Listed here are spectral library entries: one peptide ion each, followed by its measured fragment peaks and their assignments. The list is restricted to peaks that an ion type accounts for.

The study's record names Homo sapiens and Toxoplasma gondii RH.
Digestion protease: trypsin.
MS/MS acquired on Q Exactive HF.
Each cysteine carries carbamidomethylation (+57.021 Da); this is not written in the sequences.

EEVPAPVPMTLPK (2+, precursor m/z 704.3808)
147.113	3	y1
231.098	7	a2
241.082	5	b2-H2O
244.166	3	y2
259.093	17	b2
330.167	7	a3
343.698	4	y6²⁺
365.219	6	internal VPAP
425.220	6	internal PVPM
443.234	7	internal PMTL
639.356	15	internal PVPMTL
686.392	100	y6
882.515	78	y8
953.546	9	y9
1050.607	76	y10
1261.647	17	b12
Estimated probability: 99%

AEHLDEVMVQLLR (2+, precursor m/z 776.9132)
110.072	2	H immonium
175.119	2	y1
223.156	1	internal HL-CO
251.151	2	internal HL
267.109	1	internal EH
320.136	3	b3-H2O
338.146	11	b3
366.178	1	internal HLD
423.237	2	a4
451.230	2	b4
529.350	2	y4
566.258	3	b5
628.414	4	y5
676.875	12	y11²⁺
695.300	2	b6
759.464	14	y6
794.368	4	b7
858.528	16	y7
969.554	3	y8-H2O
987.569	25	y8
1102.595	100	y9
1215.680	73	y10
1352.735	5	y11
Estimated probability: 99%